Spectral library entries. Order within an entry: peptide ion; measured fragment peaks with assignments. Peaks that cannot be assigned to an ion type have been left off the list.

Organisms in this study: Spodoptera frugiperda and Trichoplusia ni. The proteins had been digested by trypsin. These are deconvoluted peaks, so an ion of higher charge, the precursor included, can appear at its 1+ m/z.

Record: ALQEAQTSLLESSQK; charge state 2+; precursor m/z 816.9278
157.134: 43 = a_2, 258.109: 85 = int(QE), 578.278: 30 = y_5
691.361: 33 = y_6, 715.860: 28 = y_13-H2O^2, 891.480: 38 = y_8
992.529: 85 = y_9, 1120.584: 100 = y_10, 1191.612: 76 = y_11
1320.652: 38 = y_12
Conf.: near certain

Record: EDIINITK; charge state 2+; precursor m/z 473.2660
129.103: 15 = y_1-H2O, 130.087: 8 = y_1-NH3, 147.113: 25 = y_1
200.140: 11 = int(IN-CO), 215.139: 5 = int(IT), 217.082: 7 = a_2
227.067: 20 = b_2-H2O, 228.135: 30 = int(IN), 230.153: 8 = y_2-H2O
245.077: 21 = b_2, 248.161: 53 = y_2, 329.180: 7 = int(NIT)
340.151: 8 = b_3-H2O, 341.219: 16 = int(IIN), 358.162: 5 = b_3
361.246: 21 = y_3, 453.232: 8 = b_4-H2O, 458.261: 12 = y_4-NH3
475.288: 92 = y_4, 588.372: 100 = y_5, 701.457: 33 = y_6
816.485: 14 = y_7
Conf.: near certain